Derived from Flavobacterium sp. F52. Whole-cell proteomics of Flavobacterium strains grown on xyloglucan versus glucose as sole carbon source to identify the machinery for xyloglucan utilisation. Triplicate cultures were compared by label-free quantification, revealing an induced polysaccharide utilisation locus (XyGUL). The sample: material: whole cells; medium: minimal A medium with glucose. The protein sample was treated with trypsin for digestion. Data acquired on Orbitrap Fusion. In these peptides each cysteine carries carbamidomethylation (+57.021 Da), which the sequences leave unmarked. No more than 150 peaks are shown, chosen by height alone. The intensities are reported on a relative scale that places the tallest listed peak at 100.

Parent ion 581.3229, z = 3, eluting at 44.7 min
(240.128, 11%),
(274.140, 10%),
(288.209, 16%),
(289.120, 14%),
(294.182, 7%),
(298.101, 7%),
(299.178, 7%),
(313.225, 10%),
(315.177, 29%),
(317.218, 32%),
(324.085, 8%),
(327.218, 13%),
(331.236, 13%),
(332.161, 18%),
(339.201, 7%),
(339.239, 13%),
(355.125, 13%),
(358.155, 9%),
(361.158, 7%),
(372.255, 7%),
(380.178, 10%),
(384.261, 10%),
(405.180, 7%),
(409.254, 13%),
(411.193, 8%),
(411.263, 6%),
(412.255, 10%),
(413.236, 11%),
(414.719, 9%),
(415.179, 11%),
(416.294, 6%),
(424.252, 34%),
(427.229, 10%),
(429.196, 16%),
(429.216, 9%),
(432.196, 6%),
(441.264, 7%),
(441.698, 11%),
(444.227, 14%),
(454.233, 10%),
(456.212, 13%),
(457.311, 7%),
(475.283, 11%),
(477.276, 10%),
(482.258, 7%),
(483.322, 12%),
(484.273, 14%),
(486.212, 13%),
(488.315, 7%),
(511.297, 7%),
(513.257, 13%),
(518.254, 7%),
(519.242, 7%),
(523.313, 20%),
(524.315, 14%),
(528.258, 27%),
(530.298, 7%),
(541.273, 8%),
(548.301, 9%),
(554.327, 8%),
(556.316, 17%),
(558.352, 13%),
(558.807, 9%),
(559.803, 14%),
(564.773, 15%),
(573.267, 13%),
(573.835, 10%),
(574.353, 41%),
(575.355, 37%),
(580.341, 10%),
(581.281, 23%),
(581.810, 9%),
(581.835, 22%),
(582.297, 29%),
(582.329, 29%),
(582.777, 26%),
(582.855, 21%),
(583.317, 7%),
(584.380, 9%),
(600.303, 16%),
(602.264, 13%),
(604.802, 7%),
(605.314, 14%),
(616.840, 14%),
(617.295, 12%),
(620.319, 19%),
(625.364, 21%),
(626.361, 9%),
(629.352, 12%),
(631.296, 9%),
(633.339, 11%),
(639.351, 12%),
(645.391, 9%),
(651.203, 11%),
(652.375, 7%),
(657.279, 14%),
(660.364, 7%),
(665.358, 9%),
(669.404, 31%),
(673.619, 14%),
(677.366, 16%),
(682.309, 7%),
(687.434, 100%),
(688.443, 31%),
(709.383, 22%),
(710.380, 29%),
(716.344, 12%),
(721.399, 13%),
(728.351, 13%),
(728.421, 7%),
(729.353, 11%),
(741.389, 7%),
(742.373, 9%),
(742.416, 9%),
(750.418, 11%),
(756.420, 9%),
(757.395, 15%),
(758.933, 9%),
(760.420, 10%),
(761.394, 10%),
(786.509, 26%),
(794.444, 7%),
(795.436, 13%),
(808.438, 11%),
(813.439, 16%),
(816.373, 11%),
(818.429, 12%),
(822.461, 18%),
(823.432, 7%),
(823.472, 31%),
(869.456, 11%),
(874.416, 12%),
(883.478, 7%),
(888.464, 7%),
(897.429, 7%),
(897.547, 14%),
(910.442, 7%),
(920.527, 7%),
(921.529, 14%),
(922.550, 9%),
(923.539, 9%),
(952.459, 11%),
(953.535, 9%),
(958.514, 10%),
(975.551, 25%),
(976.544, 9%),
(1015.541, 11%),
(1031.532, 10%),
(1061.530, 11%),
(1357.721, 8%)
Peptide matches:
1. GEEVLEADIVLSAVGIK (strong)
Monoisotopic mass: 1740.9509 Da; Precursor error: -2.3 ppm; Explained intensity: 15%
Fragment annotation: 298.101 b3-H2O, 317.218 y3, 415.179 b4, 528.258 b5, 574.353 y6, 687.434 y7, 688.443 y7 isotope, 728.351 b7, 729.353 b7 isotope, 786.509 y8